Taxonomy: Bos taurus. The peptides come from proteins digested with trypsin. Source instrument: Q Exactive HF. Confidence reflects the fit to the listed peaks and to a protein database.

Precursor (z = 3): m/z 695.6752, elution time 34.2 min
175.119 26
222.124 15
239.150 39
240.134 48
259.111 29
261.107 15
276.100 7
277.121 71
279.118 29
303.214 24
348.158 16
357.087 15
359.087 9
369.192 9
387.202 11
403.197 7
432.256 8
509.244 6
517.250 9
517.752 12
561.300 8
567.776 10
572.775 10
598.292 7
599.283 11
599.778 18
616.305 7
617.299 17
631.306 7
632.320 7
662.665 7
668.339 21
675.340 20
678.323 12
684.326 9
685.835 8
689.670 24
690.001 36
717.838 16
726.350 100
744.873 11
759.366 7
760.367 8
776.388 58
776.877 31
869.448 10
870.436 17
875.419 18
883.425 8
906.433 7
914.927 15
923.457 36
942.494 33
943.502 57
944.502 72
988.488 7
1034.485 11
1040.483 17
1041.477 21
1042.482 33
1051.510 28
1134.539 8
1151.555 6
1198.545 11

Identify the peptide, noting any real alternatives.
QKFETPGVM[+15.9949]QFTNEEKR
Probability correct: 99%
Other contenders: none close

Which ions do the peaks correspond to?
y1 175.12; b2-H2O 239.15; b2-NH3 240.13; internal-M[+15.9949]Q 276.10; y2 303.21; b3-NH3 387.20; y3 432.26; b9-NH3²⁺ 509.24; y8-H2O²⁺ 517.25; b9²⁺ 517.75; y4 561.30; y9-CH4SO²⁺ 567.78; b10-H2O²⁺ 572.78; y9²⁺ 599.78; b5-H2O 616.31; b5-NH3 617.30; y5 675.34; precursor-H2O³⁺ 689.67; precursor-NH3³⁺ 690.00; y12-NH3²⁺ 717.84; y12²⁺ 726.35; y13-CH4SO²⁺ 744.87; y6-NH3 759.37; y6 776.39; y13²⁺ 776.88; b8-H2O 869.45; b8-NH3 870.44; y7-NH3 906.43; y15²⁺ 914.93; y7 923.46; b9 1034.49; y8 1051.51; y9 1198.55

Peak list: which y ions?
y1, y2, y3, y4, y5, y6, y7, y8, y9, y12, y13 and y15.

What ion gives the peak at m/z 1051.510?
m/z 1051.510, ion y8, the last 8 residues (QFTNEEKR), charge 1+.